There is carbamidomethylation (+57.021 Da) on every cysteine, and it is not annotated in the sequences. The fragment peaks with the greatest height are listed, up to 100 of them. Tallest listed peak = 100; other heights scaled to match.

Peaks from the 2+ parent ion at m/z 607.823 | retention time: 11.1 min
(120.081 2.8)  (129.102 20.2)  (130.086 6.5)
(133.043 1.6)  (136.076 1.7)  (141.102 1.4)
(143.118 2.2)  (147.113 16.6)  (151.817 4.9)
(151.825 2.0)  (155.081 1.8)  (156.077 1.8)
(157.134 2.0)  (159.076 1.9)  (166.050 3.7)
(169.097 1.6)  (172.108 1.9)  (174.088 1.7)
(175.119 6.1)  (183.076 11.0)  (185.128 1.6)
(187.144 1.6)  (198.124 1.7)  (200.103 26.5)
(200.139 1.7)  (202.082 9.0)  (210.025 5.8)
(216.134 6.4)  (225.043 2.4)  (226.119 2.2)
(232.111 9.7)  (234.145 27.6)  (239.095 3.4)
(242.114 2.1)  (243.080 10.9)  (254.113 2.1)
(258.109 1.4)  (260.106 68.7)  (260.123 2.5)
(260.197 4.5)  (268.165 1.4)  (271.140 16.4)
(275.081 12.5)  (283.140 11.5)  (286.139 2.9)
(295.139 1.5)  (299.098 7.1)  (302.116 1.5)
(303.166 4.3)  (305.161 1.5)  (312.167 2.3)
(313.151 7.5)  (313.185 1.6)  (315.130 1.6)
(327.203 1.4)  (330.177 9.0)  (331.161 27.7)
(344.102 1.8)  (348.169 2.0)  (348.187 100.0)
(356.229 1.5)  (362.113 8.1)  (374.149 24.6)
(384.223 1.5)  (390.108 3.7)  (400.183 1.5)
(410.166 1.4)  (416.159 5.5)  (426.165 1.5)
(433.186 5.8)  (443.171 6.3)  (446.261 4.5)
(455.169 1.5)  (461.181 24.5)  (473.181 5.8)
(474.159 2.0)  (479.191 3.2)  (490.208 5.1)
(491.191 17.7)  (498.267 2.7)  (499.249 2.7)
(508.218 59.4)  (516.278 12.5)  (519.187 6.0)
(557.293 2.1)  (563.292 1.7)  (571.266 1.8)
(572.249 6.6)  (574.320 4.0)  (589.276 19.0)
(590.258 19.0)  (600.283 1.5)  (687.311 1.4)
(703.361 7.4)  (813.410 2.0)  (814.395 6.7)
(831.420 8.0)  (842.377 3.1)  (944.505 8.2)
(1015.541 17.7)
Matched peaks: 200.10 [b2], 129.10 [y1-H2O], 1015.54 [y9], 147.11 [y1], 271.14 [b3], 183.08 [b2-NH3], 944.51 [y8], 831.42 [y7], 703.36 [y6], 814.40 [y7-NH3], 130.09 [y1-NH3], 260.20 [y2], 446.26 [y4], 574.32 [y5], 557.29 [y5-NH3], 254.11 [b3-NH3], 813.41 [y7-H2O], 172.11 [a2], 356.23 [a4], 384.22 [b4]
Suggested sequence: AQALQEQGELK [almost certain, 99%]
Molecular formula: C51H87N15O19; Calculated monoisotopic mass: 1213.6303 Da; Explained intensity: 21%; Bonds covered: 8 of 10; Species: Homo sapiens; Measured neutral mass: 1213.631 Da; Residues whose order the peaks leave open: A1-Q2, G8-E9

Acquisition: organism=Homo sapiens. Single-cell label-free proteomics compared human oocytes at the germinal vesicle (immature) stage with metaphase II oocytes matured in vitro or in vivo, to describe protein changes during maturation and heterogeneity of in vitro matured oocytes. Several oocytes were often taken from the same donor. Conditions of this sample: material: oocyte (single cell); time: germinal vesicle stage; treatment: none (immature). The proteins were cleaved with trypsin. Instrument and fragmentation method: Q Exactive HF, HCD.